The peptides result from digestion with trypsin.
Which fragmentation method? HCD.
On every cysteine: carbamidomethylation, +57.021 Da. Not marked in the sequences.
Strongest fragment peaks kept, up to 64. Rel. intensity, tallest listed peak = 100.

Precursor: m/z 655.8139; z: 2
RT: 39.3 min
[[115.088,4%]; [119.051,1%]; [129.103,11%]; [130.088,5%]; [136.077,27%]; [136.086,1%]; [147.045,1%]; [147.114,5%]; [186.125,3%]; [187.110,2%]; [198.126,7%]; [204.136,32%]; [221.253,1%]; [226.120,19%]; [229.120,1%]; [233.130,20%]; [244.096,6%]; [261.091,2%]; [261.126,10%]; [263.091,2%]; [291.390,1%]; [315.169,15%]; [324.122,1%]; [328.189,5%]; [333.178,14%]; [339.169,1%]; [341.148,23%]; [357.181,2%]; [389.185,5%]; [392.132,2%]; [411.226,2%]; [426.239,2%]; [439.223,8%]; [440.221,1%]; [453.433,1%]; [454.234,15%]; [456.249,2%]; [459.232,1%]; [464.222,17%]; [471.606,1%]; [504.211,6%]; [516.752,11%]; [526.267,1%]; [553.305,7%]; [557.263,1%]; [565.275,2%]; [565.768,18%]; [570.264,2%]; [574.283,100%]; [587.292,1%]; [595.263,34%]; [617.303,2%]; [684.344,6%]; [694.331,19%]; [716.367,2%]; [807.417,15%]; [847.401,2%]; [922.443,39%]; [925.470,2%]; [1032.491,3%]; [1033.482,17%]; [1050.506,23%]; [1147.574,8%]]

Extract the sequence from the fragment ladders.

Since the precursor at m/z 655.8139 has charge 2+, its neutral mass is 1309.613 Da.

y ions read from the C-terminal end; the starting point is water plus a proton (19.018):
y1 147.114: +128.096 = K
y2 204.136: +57.022 = G
y3 333.178: +129.042 = E
y4 464.222: +131.044 = M
y5 595.263: +131.041 = M
y6 694.331: +99.068 = V
y7 807.417: +113.086 = L/I
y8 922.443: +115.026 = D
y9 1050.506: +128.063 = Q
Step from the final y ion to the whole peptide (MH+): 260.11 = a mass that would fit L/I + M(+15.99), or P + Y

b series read N-terminus first; origin at a proton (1.007):
b2 261.126: +260.119 = a mass that would fit L/I + M(+15.99), or P + Y
b3 389.185: +128.059 = Q
b4 504.211: +115.026 = D
b5 617.303: +113.092 = L/I
b6 716.367: +99.064 = V
b7 847.401: +131.034 = M

So far the sequence reads [260.119 Da]QDLVMMEGK, with masses in place of the unread parts. Any L could be I.

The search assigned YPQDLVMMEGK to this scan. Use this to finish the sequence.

The gap of 260.119 is YP, calculated 260.116.
Total: 1309.605 Da calculated, 1309.613 Da from the precursor.

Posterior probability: 99%
Labelled peaks: 574.283: y10²⁺, 922.443: y8, 595.263: y5, 204.136: y2, 136.077: Y immonium, 341.148: int. PQD, 1050.506: y9, 233.130: a2, 226.120: int. PQ, 694.331: y6, 565.768: y10-NH3²⁺, 1033.482: y9-NH3, 464.222: y4, 315.169: y3-H2O, 454.234: int. PQDL, 807.417: y7, 333.178: y3, 516.752: y9-H2O²⁺, 129.103: y1-H2O, 261.126: b2, 198.126: int. PQ-CO, 553.305: int. PQDLV, 684.344: int. PQDLVM, 504.211: b4, 244.096: int. QD, 130.088: y1-NH3, 328.189: int. DLV, 147.114: y1, 389.185: b3, 1032.491: y9-H2O, 186.125: y2-H2O, 847.401: b7, 357.181: int. QDL, 716.367: b6, 392.132: int. MME, 617.303: b5, 261.091: int. ME, 565.275: y10-H2O²⁺, 187.110: y2-NH3, 456.249: int. QDLV, 263.091: int. MM, 229.120: int. DL, 459.232: int. DLVM